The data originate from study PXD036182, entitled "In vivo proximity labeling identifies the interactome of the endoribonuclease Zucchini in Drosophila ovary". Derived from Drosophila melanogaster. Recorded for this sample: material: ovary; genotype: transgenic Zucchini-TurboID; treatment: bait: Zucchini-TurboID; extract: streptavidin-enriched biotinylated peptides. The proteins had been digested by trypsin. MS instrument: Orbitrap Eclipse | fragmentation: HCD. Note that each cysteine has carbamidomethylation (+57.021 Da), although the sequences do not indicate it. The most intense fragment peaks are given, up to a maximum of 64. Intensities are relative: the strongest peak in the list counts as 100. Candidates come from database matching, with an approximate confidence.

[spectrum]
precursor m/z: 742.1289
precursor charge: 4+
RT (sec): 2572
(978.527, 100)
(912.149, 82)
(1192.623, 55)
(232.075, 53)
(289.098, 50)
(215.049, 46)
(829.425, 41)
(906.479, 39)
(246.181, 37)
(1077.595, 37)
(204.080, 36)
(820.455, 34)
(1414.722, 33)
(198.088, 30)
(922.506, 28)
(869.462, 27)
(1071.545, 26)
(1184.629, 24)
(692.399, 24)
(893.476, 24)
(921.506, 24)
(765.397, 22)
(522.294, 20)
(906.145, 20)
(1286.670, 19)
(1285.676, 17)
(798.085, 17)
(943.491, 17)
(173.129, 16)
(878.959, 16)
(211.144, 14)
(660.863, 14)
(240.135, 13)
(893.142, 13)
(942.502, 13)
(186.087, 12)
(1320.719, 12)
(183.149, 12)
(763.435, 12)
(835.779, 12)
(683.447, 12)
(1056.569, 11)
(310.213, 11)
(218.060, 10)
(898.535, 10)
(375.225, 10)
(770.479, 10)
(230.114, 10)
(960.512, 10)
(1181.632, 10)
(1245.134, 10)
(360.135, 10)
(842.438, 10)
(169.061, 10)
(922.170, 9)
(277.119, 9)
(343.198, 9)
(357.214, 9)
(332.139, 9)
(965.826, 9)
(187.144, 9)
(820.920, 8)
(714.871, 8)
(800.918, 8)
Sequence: ACGATIVNRTEELTEKDVGTGAGLFEVK
Conf.: secure, 99%
Modified residues: only the fixed ones
Molecular formula: C126H209N35O45S
Theoretical neutral mass: 2964.4863 Da
Intensity explained: 57%
Protein match: T-complex protein 1 subunit gamma (CCT3, P48605)
Species: Drosophila melanogaster
Order not shown by the fragments: A1-C2, V7-E15, G23-L24, V27-K28
Peak assignments: 186.087 internal GAG, 204.080 a2, 218.060 internal CG, 230.114 internal GAT, 232.075 b2, 246.181 y2, 277.119 internal FE, 289.098 b3, 332.139 a4, 343.198 internal KDV, 357.214 y3-H2O, 360.135 b4, 375.225 y3, 522.294 y4, 660.863 y13++, 692.399 y6, 763.435 y7, 798.085 y22+++, 820.455 y8, 835.779 y23+++, 869.462 y24+++, 893.142 y25+++, 893.476 y25+++ iso1, 912.149 y26+++, 921.506 y9, 960.512 y10-H2O, 978.527 y10, 1077.595 y11, 1192.623 y12, 1320.719 y13